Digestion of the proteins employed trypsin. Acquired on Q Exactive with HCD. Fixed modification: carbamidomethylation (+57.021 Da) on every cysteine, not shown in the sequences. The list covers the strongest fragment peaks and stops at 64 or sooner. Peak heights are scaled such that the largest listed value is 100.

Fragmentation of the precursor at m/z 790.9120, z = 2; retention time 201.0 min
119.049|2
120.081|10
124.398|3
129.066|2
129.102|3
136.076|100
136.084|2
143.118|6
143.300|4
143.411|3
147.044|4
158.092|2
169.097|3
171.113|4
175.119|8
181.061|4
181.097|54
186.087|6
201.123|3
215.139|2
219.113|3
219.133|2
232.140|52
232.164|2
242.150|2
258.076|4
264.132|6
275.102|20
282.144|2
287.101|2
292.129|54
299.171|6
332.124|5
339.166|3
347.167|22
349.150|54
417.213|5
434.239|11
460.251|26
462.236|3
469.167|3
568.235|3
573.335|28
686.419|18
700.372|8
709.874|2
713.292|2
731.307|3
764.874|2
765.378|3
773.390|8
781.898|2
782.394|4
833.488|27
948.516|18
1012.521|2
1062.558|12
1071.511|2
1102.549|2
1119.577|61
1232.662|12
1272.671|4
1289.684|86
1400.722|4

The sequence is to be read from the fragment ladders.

Precursor m/z 790.9120, charge 2+, neutral mass 1579.809 Da.

y series read C-terminus first; origin at water plus a proton (19.018):
y1 175.119: +156.101 = R
y2 232.140: +57.021 = G
y3 347.167: +115.027 = D
y4 460.251: +113.084 = L/I
y5 573.335: +113.084 = L/I
y6 686.419: +113.084 = L/I
y7 833.488: +147.069 = F
y8 948.516: +115.028 = D
y9 1062.558: +114.042 = N
y10 1119.577: +57.019 = G
y11 1232.662: +113.085 = L/I
y12 1289.684: +57.022 = G
The gap from the last y ion to the whole peptide (MH+) is 291.13, which corresponds to possibly Q + Y (order not shown)

From the N-terminus, the b series, with one proton (1.007) as its origin:
b2 292.129: +291.122 = possibly Q + Y (order not shown)
b3 349.150: +57.021 = G
b4 462.236: +113.086 = L/I

The steps fix [291.122 Da]GLGNDFLLLDGR, where a mass stands for residues that they leave open. Read L as L or I.

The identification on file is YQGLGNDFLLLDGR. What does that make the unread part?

YQ accounts for the 291.122 gap (calc. 291.122).
Its calculated mass is 1579.799 Da, and the precursor gives 1579.809.

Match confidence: 99%
Fragment annotation: {"y(1)": 175.12, "y(2)": 232.14, "y(3)": 347.17, "y(4)": 460.25, "y(5)": 573.34, "y(6)": 686.42, "y(7)": 833.49, "y(8)": 948.52, "y(9)": 1062.56, "y(10)": 1119.58, "y(11)": 1232.66, "y(12)": 1289.68, "b(2)": 292.13, "b(3)": 349.15, "b(4)": 462.24, "y(1)-NH3": 158.09, "y(10)-NH3": 1102.55, "y(13)-NH3": 1400.72, "y(13)-H2O^2": 700.37, "b(2)-NH3": 275.10, "b(3)-NH3": 332.12, "a(2)": 264.13, "a(4)": 434.24, "prec-H2O^2": 781.90, "prec-NH3^2": 782.39, "int(GL-CO)": 143.12, "int(GL)": 171.11, "int(QG)": 186.09, "int(GND)": 287.10, "int(QGL)": 299.17, "imm. F": 120.08, "imm. Y": 136.08}